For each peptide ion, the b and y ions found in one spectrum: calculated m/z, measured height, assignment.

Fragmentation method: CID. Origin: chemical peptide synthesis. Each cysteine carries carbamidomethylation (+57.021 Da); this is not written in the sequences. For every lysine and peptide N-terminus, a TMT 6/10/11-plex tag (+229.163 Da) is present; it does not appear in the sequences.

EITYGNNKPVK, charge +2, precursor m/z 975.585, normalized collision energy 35
359.2128 [48.0] <b1> | 376.2757 [54.0] <y1> | 472.2969 [35.0] <b2> | 475.3441 [2.0] <y2> | 522.3525 [2.0] <y5^2+>
572.3969 [97.0] <y3> | 573.3445 [46.0] <b3> | 579.3740 [10.0] <y6^2+> | 607.8847 [14.0] <y7^2+> | 689.4164 [36.0] <y8^2+>
689.8902 [8.0] <b8^2+> | 736.4079 [22.0] <b4> | 738.4166 [18.0] <b9^2+> | 739.9402 [35.0] <y9^2+> | 787.9507 [59.0] <b10^2+>
793.4293 [17.0] <b5> | 796.4822 [89.0] <y10^2+> | 907.4723 [28.0] <b6> | 929.6548 [53.0] <y4> | 1021.5152 [20.0] <b7>
1043.6978 [26.0] <y5> | 1157.7407 [9.0] <y6> | 1214.7621 [69.0] <y7> | 1377.8254 [25.0] <y8> | 1378.7731 [100.0] <b8>
1478.8732 [28.0] <y9> | 1574.8943 [26.0] <b10> | 1591.9572 [11.0] <y10>

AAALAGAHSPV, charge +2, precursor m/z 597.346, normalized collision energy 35
215.1390 [3.0] <y2> | 302.1711 [2.0] <y3> | 439.2299 [2.0] <y4> | 446.7637 [25.0] <b8^2+> | 490.2798 [100.0] <b9^2+>
538.8062 [4.0] <b10^2+> | 556.3656 [2.0] <b4> | 567.2885 [1.0] <y6> | 627.4027 [1.0] <b5> | 684.4242 [2.0] <b6>
755.4613 [12.0] <b7> | 892.5202 [6.0] <b8> | 893.4839 [2.0] <y10> | 979.5522 [9.0] <b9>

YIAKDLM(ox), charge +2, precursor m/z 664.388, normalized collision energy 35
393.2336 [13.0] <b1> | 394.1642 [3.0] <y3> | 468.2753 [10.0] <y6^2+> | 506.3176 [10.0] <b2> | 525.3234 [100.0] <b5^2+>
577.3547 [5.0] <b3> | 581.8654 [32.0] <b6^2+> | 751.4221 [3.0] <y4> | 822.4592 [7.0] <y5> | 934.6126 [1.0] <b4>
935.5433 [7.0] <y6> | 1049.6395 [2.0] <b5>

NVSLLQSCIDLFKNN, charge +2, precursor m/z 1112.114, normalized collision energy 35
344.2131 [12.1] <b1> | 443.2816 [24.2] <b2> | 530.3136 [36.4] <b3> | 604.3616 [27.3] <y3> | 626.8315 [3.0] <y8^2+>
643.3976 [42.4] <b4> | 734.3768 [21.2] <y10^2+> | 751.4300 [21.2] <y4> | 756.4817 [60.6] <b5> | 790.9188 [9.1] <y11^2+>
847.4609 [51.5] <y12^2+> | 864.5141 [72.7] <y5> | 884.5403 [60.6] <b6> | 890.9769 [15.1] <y13^2+> | 940.5111 [9.1] <y14^2+>
971.5723 [33.3] <b7> | 979.5410 [30.3] <y6> | 989.0658 [51.5] <b13^2+> | 1046.0873 [100.0] <b14^2+> | 1092.6251 [15.1] <y7>
1131.6029 [12.1] <b8> | 1244.6870 [18.2] <b9> | 1252.6558 [18.2] <y8> | 1339.6877 [33.3] <y9> | 1359.7140 [84.9] <b10>
1467.7463 [18.2] <y10> | 1472.7980 [18.2] <b11> | 1580.8304 [21.2] <y11> | 1619.8665 [18.2] <b12> | 1693.9144 [12.1] <y12>
1780.9465 [15.1] <y13> | 1880.0149 [3.0] <y14> | 1977.1244 [6.1] <b13>

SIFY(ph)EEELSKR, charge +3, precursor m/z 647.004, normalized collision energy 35
266.6920 [7.0] <y2^2+> | 310.2081 [32.0] <y3^2+> | 317.2022 [11.0] <b1> | 366.7501 [100.0] <y4^2+> | 430.2863 [19.0] <b2>
431.2714 [80.0] <y5^2+> | 495.7927 [78.0] <y6^2+> | 532.3768 [3.0] <y2> | 560.3140 [9.0] <y7^2+> | 577.3547 [26.0] <b3>
619.4089 [28.0] <y3> | 681.8289 [7.0] <y8^2+> | 732.4929 [8.0] <y4> | 755.3630 [41.0] <y9^2+> | 811.9051 [36.0] <y10^2+>
820.3844 [14.0] <b4> | 861.5355 [4.0] <y5> | 882.9467 [55.0] <b10^2+> | 949.4269 [35.0] <b5> | 990.5781 [1.0] <y6>
1078.4696 [31.0] <b6> | 1119.6207 [1.0] <y7> | 1207.5122 [35.0] <b7> | 1320.5962 [6.0] <b8>